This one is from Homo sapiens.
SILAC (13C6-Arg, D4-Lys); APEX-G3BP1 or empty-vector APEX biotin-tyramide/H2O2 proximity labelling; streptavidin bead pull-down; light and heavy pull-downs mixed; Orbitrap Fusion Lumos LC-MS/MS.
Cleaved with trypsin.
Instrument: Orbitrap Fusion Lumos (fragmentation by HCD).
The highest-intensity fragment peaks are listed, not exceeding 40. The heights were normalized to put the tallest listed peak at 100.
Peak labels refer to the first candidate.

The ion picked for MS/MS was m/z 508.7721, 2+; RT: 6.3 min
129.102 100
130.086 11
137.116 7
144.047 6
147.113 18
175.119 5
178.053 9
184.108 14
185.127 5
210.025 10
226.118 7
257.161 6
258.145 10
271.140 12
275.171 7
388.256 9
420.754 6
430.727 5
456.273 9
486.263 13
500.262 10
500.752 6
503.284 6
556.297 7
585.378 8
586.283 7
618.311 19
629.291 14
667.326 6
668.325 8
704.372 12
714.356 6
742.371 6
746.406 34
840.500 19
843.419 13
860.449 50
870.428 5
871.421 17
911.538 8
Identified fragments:
147.113: y1
275.171: y2
388.256: y3
503.284: y4
618.311: y5
746.406: y6
860.449: y7
430.727: y7++
271.140: b2
629.291: b5
742.371: b6
870.428: b7
130.086: y1-NH3
257.161: y2-H2O
258.145: y2-NH3
843.419: y7-NH3
129.102: a1
500.262: prec-NH3++
Possible identities:
1. [Carbamidomethyl]-VNKDDIQK, 85%
Molecular formula: C42H73N13O16 | Matched intensity: 63% | Backbone bonds with an ion: 7 of 7 | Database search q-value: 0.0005 | Residues the ladder does not order: none